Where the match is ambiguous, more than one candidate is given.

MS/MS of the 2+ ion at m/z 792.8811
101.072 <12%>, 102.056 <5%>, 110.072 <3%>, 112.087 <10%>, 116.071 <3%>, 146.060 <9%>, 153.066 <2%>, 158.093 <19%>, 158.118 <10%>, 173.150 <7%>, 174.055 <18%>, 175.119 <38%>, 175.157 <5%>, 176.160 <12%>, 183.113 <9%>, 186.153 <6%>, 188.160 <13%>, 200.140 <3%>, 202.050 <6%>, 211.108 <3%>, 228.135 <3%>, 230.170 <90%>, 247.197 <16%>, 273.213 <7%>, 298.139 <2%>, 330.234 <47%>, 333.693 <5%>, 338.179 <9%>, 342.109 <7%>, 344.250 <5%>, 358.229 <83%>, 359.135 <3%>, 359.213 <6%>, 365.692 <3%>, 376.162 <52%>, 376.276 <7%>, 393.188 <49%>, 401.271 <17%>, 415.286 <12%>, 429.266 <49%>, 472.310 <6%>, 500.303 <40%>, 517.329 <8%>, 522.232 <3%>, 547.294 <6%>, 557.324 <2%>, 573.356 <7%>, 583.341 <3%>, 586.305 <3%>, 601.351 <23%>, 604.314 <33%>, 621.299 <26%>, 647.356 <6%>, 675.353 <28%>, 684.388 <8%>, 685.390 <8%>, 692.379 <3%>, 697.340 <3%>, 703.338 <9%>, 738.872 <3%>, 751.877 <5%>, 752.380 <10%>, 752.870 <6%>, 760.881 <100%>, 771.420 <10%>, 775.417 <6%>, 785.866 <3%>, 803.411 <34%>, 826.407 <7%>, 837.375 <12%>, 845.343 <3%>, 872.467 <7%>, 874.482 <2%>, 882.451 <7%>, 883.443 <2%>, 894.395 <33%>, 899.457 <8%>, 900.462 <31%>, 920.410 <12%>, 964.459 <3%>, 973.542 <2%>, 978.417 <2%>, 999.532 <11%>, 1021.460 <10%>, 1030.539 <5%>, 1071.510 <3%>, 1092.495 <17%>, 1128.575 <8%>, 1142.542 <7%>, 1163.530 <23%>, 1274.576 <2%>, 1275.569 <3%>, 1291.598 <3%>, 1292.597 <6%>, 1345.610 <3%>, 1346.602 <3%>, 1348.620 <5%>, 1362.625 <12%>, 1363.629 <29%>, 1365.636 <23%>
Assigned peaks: immonium Q 101.072, immonium E 102.056, immonium R-NH3 112.087, y_1-NH3+ 158.093, y_1+ 175.119, whole tag 230.170, a_1+ 330.234, b_1+ 358.229, y_2-NH3+ 376.162, y_2+ 393.188, a_2+ 401.271, b_2+ 429.266, a_3+ 472.310, b_3+ 500.303, y_3+ 522.232, a_4+ 573.356, b_4-H2O+ 583.341, b_4+ 601.351, y_4+ 621.299, b_5-CH4SO+ 684.388, precursor-CH4SO++ 760.881, b_6-CH4SO+ 771.420, y_6+ 837.375, b_7-CH4SO+ 900.462, y_7-CH4SO+ 920.410, b_7+ 964.459, b_8-CH4SO+ 999.532, y_8-CH4SO+ 1021.460, y_9-CH4SO+ 1092.495, b_9-CH4SO+ 1128.575, y_10-CH4SO+ 1163.530
What it could be:
1. (tmt)-QAATM(ox)SEVEW(diox)R, probability 90%
Mods: a TMT 6/10/11-plex tag on the N-terminus, oxidation on M5 and dioxidation on W10 | Theoretical neutral mass: 1583.7453 Da | Error: +1.5 ppm | Intensity explained: 60% | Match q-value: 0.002 | Taxon: Mus musculus

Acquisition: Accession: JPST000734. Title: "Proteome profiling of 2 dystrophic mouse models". Sample source (organism): Mus musculus. The sample: strain: C57BL/6 background; material: tibialis anterior muscle; health: mixed: healthy and Duchenne muscular dystrophy models; time: 16 weeks of age; multiplexed genotypes: wild type, mdx, mdx52 (3 mice each); fraction: IEF fraction 53. The digestion used trypsin. Which instrument and fragmentation? Q Exactive and HCD.